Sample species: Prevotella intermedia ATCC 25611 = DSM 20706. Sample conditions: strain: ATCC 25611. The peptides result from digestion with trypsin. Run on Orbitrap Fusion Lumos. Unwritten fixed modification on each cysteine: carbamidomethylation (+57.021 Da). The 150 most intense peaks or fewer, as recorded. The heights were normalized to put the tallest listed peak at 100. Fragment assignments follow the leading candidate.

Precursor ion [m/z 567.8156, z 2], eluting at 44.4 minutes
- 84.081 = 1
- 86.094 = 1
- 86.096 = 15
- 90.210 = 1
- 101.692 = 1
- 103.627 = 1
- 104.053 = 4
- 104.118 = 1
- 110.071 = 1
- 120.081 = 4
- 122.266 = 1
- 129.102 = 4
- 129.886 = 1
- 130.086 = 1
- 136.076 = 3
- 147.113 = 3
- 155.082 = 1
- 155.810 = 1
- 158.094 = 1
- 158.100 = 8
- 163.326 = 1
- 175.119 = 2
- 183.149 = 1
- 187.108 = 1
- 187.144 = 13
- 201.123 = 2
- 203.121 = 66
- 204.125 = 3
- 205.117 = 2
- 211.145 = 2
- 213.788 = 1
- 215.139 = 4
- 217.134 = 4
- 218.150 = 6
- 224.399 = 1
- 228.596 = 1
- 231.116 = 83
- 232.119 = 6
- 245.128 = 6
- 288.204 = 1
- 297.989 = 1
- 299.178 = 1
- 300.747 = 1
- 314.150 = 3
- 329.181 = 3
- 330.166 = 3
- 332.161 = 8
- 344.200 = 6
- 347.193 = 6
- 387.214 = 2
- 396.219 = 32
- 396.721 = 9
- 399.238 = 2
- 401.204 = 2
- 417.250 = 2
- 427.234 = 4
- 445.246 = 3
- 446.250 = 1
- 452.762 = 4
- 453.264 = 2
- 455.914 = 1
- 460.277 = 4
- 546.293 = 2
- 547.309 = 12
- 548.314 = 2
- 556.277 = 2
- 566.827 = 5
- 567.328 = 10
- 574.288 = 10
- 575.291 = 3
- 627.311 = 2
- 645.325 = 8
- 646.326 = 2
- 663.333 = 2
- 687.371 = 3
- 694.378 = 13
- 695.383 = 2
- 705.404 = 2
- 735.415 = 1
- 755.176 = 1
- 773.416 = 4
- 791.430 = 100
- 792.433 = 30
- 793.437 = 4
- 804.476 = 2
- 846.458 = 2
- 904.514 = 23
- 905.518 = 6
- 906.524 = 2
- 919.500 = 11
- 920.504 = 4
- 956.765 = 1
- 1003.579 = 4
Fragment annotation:
y1: 147.113
y2: 218.150
y3: 347.193
y4: 460.277
y5: 547.309
y6: 694.378
y7: 791.430
y7²⁺: 396.219
y8: 904.514
y8²⁺: 452.762
y9: 1003.579
b2: 231.116
b3: 344.200
y1-H2O: 129.102
y1-NH3: 130.086
y2-NH3: 201.123
y3-H2O: 329.181
y3-NH3: 330.166
y7-H2O: 773.416
y7-H2O²⁺: 387.214
a2: 203.121
int(IP-CO): 183.149
int(IP): 211.145
int(PF-CO): 217.134
int(PF): 245.128
int(PFS-H2O): 314.150
int(PFS): 332.161
int(SIEA): 401.204
int(IPFS): 445.246
int(PFSIE): 574.288
int(PFSIEA): 645.325
immonium K-NH3: 84.081
immonium L/I: 86.096
immonium M: 104.053
immonium F: 120.081
a2 iso1: 204.125
b2 iso1: 232.119
y7²⁺ iso1: 396.721
int(IPFS) iso1: 446.250
y8²⁺ iso1: 453.264
y5 iso1: 548.314
int(PFSIE) iso1: 575.291
int(PFSIEA) iso1: 646.326
y6 iso1: 695.383
y7 iso1: 792.433
y7 iso2: 793.437
y8 iso1: 905.518
y8 iso2: 906.524
Peptide: MVIPFSIEAK
Confidence in the match: very strong
Competing matches: none
Modifications: none
Chemical formula: C53H87N11O14S
Backbone bonds with an ion: 9 of 9
Measured neutral mass: 1133.617 Da
Residues the ladder does not order: none